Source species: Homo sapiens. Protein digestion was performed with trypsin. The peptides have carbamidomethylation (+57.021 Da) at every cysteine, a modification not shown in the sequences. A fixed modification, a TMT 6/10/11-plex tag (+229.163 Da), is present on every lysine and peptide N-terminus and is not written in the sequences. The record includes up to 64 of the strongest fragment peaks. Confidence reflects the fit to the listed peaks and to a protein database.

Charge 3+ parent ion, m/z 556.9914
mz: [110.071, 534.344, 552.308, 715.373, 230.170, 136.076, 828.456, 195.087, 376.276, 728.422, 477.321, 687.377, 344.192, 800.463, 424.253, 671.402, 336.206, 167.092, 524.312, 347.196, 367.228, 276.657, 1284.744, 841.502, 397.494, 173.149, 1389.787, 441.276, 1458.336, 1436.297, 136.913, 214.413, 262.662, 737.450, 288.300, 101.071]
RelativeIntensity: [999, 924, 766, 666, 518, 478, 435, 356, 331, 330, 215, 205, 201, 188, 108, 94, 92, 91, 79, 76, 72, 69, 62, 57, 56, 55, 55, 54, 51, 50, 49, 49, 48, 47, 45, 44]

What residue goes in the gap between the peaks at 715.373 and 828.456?
Gap 113.083: leucine or isoleucine (L/I), residue mass 113.084.

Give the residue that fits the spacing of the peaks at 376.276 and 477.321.
The spacing comes out at 101.045. That corresponds to threonine (T), residue mass 101.048.

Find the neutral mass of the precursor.
Take the m/z, subtract 1.00728, multiply what remains by 3, and you get 1667.952 Da.

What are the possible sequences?
HGQYLIGHGTK [firm]

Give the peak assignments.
{"110.071": "imm H", "534.344": "y3", "552.308": "b3", "715.373": "b4", "230.170": "whole tag", "136.076": "imm Y", "828.456": "b5", "195.087": "internal-GH", "376.276": "y1", "728.422": "y5", "477.321": "y2", "687.377": "a4", "800.463": "a5", "424.253": "b2", "671.402": "y4", "336.206": "y4++", "167.092": "internal-GH-CO", "524.312": "a3", "367.228": "b1", "276.657": "b3++", "841.502": "y6", "101.071": "imm Q"}

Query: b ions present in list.
b1, b2, b3, b4 and b5.

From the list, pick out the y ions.
y1, y2, y3, y4, y5 and y6.